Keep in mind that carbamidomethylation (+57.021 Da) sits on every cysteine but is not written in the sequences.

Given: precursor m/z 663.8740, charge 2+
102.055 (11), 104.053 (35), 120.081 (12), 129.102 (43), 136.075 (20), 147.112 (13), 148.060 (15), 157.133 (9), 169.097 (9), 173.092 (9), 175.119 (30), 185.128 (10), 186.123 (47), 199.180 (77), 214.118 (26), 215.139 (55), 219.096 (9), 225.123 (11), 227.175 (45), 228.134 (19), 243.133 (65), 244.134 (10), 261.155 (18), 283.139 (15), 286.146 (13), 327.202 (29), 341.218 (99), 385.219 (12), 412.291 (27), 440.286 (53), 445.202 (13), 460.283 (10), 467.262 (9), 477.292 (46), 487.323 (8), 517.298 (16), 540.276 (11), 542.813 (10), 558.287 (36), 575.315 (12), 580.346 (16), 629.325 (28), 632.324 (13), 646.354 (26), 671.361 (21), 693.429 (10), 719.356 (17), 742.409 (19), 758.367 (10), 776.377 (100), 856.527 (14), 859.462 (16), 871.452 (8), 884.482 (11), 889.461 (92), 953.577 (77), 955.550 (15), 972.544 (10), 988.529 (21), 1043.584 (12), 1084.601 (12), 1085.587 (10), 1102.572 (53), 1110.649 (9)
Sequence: ELMPGQALLINK
How sure: secure, 99%
Other contenders: none close
Mods: none | Calculated mass: 1325.7377 Da | Share of listed intensity explained: 27% | Cleavages seen: 6 of 11 | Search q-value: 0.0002 | Residues the ladder does not order: E1-L2, G5-L8
Ions assigned:
m/z 102.055: a1
m/z 104.053: immonium M
m/z 129.102: y1-H2O
m/z 147.112: y1
m/z 215.139: a2
m/z 225.123: b2-H2O
m/z 243.133: b2
m/z 261.155: y2
m/z 283.139: internal-PGQ
m/z 467.262: internal-PGQAL
m/z 477.292: y9²⁺
m/z 487.323: y4
m/z 542.813: y10²⁺
m/z 580.346: internal-PGQALL
m/z 856.527: y8
m/z 953.577: y9
Likely interfering peptide: IINVLGSDGKLAE/2 at m/z 664.87, with y1 148.060, y2 219.096, b2 227.175, b3 341.218, b4 440.286, y5 517.298, y6 632.324, y7 719.356, y8 776.377, y9 889.461, y10 988.529, y11 1102.572, b11 1110.649

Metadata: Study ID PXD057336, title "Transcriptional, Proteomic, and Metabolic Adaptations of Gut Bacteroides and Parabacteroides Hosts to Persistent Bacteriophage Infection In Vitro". Proteins were digested with trypsin. Instrument: Orbitrap Exploris 480 (fragmentation by HCD).